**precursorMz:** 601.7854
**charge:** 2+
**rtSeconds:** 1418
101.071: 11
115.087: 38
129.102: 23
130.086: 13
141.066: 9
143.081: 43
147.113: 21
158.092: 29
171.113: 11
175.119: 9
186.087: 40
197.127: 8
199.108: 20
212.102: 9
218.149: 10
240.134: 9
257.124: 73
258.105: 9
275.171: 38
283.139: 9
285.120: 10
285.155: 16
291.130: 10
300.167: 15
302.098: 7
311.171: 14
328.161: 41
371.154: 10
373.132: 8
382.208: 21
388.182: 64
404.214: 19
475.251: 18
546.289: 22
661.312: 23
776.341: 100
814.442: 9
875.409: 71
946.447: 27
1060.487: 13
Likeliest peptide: AANAVDDAAEGAK
Assignment confidence: confident
Alternative assignments: none close
Mods: none
Chemical formula: C48H79N15O21
Calculated mass: 1201.5575 Da
Share of listed intensity explained: 76%
Order taken from the database: none
Peak annotations: [(147.113, "y1"), (218.149, "y2"), (275.171, "y3"), (404.214, "y4"), (475.251, "y5"), (546.289, "y6"), (661.312, "y7"), (776.341, "y8"), (875.409, "y9"), (946.447, "y10"), (1060.487, "y11"), (143.081, "b2"), (257.124, "b3"), (328.161, "b4"), (129.102, "y1-H2O"), (130.086, "y1-NH3"), (115.087, "a2"), (300.167, "a4"), (158.092, "int(AN-CO)"), (171.113, "int(AV)"), (186.087, "int(AN)"), (285.155, "int(NAV)"), (302.098, "int(DDA)"), (373.132, "int(DDAA)")]

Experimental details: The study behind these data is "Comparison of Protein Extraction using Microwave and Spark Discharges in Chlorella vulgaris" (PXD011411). Species of origin: Chlorella vulgaris. Experimental condition: material: whole cells; treatment: spark discharge; extract: pellet; time: directly processed. The protein sample was treated with trypsin for digestion. Spectra were recorded on Q Exactive using HCD fragmentation.